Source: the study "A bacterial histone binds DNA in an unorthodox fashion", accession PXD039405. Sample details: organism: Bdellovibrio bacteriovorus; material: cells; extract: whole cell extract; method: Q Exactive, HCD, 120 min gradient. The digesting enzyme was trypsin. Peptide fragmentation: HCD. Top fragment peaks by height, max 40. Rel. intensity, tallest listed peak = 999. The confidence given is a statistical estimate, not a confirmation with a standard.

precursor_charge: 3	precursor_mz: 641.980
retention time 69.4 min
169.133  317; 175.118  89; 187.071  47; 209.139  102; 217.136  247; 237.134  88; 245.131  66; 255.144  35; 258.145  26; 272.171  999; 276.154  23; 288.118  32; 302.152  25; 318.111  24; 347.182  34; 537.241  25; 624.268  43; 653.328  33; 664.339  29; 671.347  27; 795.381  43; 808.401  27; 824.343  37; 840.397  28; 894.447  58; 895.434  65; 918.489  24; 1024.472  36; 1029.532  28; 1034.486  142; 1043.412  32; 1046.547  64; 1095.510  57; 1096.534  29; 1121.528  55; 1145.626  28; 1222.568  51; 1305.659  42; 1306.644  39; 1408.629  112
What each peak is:
175.118 → y1
187.071 → internal GE
217.136 → a2
245.131 → b2
255.144 → y2-NH3
272.171 → y2
288.118 → internal GET
302.152 → b3
318.111 → internal MGE
653.328 → y12++
671.347 → y6
808.401 → y7
840.397 → y16++
895.434 → y8
1024.472 → y9
1095.510 → y10
1305.659 → y12
Possible peptides:
1) LMGETSPIAESHAVNDPR (99%)
Elemental formula: C80H130N24O29S
Theoretical neutral mass: 1922.9156 Da
Intensity explained: 57%
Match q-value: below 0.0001
Observed mass: 1922.918 Da
Likely co-fragmented peptide: HVQVAEMVIEK/2 at m/z 641.84, with b2 237.134, y2 276.154, b6 664.339, b7 795.381, b8 894.447, y8 918.489, y9 1046.547, y10 1145.626